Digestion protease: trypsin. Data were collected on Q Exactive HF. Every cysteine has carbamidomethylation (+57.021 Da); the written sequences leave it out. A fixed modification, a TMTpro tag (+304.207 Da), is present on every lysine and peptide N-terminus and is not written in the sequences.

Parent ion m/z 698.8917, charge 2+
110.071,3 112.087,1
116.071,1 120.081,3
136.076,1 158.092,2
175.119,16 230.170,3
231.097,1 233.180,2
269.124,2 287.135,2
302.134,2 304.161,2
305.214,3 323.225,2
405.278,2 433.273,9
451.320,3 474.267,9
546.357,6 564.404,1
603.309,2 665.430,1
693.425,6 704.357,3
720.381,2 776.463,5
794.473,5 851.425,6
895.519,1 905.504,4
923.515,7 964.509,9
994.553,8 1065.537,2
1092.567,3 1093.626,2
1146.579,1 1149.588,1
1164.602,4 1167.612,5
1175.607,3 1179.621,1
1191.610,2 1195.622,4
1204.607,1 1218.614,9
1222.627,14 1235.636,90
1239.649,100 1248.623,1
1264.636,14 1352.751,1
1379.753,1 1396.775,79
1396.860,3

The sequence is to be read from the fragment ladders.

Neutral precursor mass: 1395.769 Da, from m/z 698.8917 at charge 2+.

The y series goes from the C-terminus, and its starting value is water plus a proton (19.018):
y1 175.119: +156.101 = R
y2 304.161: +129.042 = E
y4 474.267: +170.106 = a gap that may be A + V, or G + L/I (this step gives no order)
y5 603.309: +129.042 = E
y6 704.357: +101.048 = T
y7 851.425: +147.068 = F
y8 964.509: +113.084 = L/I
Step from the last y ion to MH+: 432.27 = Q with the terminal +304.21

Here is the b series, read from the N-terminus and starting from a proton (1.007):
b1 433.273: +432.266 = Q with the terminal +304.21
b2 546.357: +113.084 = L/I
b3 693.425: +147.068 = F
b4 794.473: +101.048 = T
b5 923.515: +129.042 = E
b6 994.553: +71.038 = A
b7 1093.626: +99.073 = V
From the end of the b ladder to the whole peptide (MH+, less water): 285.14 = a gap that may be E + R, or V + W (this step gives no order)

The sequence assigned to this spectrum is QLFTEAVER, and its computed mass is 1395.768 Da. These steps cannot tell L from I.

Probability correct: 99%
Fragment matches:
ion	m/z
imm(R-NH3)	112.087
imm(F)	120.081
y1-NH3	158.092
y1	175.119
y2-NH3	287.135
internal TEA	302.134
y2	304.161
whole tag	305.214
a1	405.278
b1	433.273
y4	474.267
b2	546.357
y5	603.309
a3	665.430
b3	693.425
y6	704.357
b4-H2O	776.463
b4	794.473
y7	851.425
a5	895.519
b5-H2O	905.504
b5	923.515
y8	964.509
b6	994.553
b7	1093.626
precursor	1396.775